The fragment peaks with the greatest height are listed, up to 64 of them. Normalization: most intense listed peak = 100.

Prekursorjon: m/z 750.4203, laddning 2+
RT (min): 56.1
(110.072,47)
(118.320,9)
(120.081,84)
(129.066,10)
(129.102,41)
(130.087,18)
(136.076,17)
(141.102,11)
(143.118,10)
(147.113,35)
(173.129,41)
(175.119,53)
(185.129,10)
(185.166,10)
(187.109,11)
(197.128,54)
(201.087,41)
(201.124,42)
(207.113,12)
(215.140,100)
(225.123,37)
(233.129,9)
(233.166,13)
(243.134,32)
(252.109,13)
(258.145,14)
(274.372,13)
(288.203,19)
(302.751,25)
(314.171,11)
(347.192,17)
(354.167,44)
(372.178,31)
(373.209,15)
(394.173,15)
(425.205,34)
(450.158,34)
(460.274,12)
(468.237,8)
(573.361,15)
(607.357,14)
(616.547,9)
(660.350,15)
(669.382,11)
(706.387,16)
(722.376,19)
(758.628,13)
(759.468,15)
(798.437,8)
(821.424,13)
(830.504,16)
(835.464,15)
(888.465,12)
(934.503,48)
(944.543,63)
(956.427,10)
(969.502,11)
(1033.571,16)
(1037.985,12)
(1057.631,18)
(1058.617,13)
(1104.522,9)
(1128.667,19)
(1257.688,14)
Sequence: ELEALNAK[+58.0055]LLAEK
Posterior probability: 0.75
Other contenders: other (0.25)
Annotated peaks: 215.140 -> a2; 944.543 -> y8; 354.167 -> b3-H2O; 129.102 -> y1-H2O; 225.123 -> b2-H2O; 147.113 -> y1; 425.205 -> b4-H2O; 243.134 -> b2; 372.178 -> b3; 1128.667 -> y10; 1057.631 -> y9; 130.087 -> y1-NH3; 347.192 -> y3; 830.504 -> y7; 759.468 -> y6; 573.361 -> y5; 1257.688 -> y11; 258.145 -> y2-H2O; 460.274 -> y4; 314.171 -> internal LEA

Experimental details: Source organism: Drosophila melanogaster. Dissected flight muscle (30 flies per sample) processed with iST kit (trypsin); peptides separated on 25 cm C18 nanoLC column, 100 min gradient; Q Exactive HF, data-dependent top-10 acquisition, label-free. Experimental condition: material: flight muscle. Protein digestion was performed with trypsin. The fragmentation method was HCD, and the measurements were made on Q Exactive HF.